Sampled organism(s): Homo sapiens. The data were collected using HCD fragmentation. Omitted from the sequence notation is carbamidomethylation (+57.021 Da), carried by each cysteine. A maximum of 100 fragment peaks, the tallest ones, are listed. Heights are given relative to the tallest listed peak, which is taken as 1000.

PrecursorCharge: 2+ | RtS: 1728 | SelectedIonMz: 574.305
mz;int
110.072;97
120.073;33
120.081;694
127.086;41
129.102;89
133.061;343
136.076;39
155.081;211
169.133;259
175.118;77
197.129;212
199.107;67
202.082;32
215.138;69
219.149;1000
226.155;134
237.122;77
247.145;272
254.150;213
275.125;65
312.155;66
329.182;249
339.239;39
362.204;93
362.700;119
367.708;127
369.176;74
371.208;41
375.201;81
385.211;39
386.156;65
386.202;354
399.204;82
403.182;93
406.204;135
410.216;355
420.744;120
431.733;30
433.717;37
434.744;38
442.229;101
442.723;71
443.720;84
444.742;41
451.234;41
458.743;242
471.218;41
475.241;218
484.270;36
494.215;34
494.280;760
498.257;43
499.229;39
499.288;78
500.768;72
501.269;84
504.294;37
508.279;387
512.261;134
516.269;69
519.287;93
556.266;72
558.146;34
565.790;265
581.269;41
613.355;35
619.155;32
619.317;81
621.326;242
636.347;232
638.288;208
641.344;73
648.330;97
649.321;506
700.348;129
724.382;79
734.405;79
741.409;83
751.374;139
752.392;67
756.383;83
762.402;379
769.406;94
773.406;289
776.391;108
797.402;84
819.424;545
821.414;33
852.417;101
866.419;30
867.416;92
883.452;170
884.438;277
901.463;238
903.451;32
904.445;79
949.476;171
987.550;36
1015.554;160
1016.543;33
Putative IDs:
#1 FVQHHIGPVN - near certain
Molecular formula: C53H78N16O13
Calculated monoisotopic mass: 1146.5934 Da
Bond coverage: 9 of 9
Organism: Homo sapiens
Order not shown by the fragments: none
Labelled peaks:
imm. H: 110.072
imm. F: 120.081
GP-CO internal: 127.086
y_1: 133.061
GP internal: 155.081
PV-CO internal: 169.133
PV internal: 197.129
a_2: 219.149
b_2: 247.145
GPV internal: 254.150
HH internal: 275.125
y_3-NH3: 312.155
y_3: 329.182
y_4-NH3: 369.176
b_3: 375.201
y_4: 386.202
QHH internal: 403.182
b_7^2+: 410.216
y_8-NH3^2+: 442.723
y_8^2+: 451.234
b_8^2+: 458.743
a_4: 484.270
y_5: 499.288
y_9^2+: 500.768
y_9^2+ isotope: 501.269
b_9^2+: 508.279
b_4: 512.261
QHHI internal: 516.269
precursor-NH3^2+: 565.790
y_6-NH3: 619.317
a_5: 621.326
y_6: 636.347
b_5: 649.321
a_6: 734.405
y_7-NH3: 756.383
b_6: 762.402
y_7: 773.406
b_7: 819.424
y_8-NH3: 884.438
y_8: 901.463
a_9: 987.550
b_9: 1015.554